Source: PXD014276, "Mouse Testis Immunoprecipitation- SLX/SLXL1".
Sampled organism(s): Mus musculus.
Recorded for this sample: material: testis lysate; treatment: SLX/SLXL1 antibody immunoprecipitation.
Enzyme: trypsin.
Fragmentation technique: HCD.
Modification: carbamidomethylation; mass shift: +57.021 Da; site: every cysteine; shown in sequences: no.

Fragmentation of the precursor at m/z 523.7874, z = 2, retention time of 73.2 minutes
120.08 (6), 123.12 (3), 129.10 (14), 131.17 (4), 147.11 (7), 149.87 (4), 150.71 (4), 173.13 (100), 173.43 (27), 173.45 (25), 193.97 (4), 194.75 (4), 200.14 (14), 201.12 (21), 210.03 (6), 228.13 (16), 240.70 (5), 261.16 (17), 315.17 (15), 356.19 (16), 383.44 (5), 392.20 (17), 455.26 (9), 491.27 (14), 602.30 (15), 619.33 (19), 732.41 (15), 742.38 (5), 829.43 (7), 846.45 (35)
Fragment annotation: [(147.11, "y1"), (261.16, "y2"), (392.20, "y3"), (491.27, "y4"), (619.33, "y5"), (732.41, "y6"), (846.45, "y7"), (201.12, "b2"), (315.17, "b3"), (129.10, "y1-H2O"), (602.30, "y5-NH3"), (829.43, "y7-NH3"), (173.13, "a2"), (200.14, "internal-LN-CO"), (228.13, "internal-LN"), (356.19, "internal-NIQ"), (455.26, "internal-NIQV")]
Candidates:
* SLNIQVMNK (99%)
PTMs: none | Formula: C44H79N13O14S | Monoisotopic mass: 1045.5590 Da | Explained intensity: 78% | Bonds covered: 7 of 8 | Stretches of unproven order: S1-L2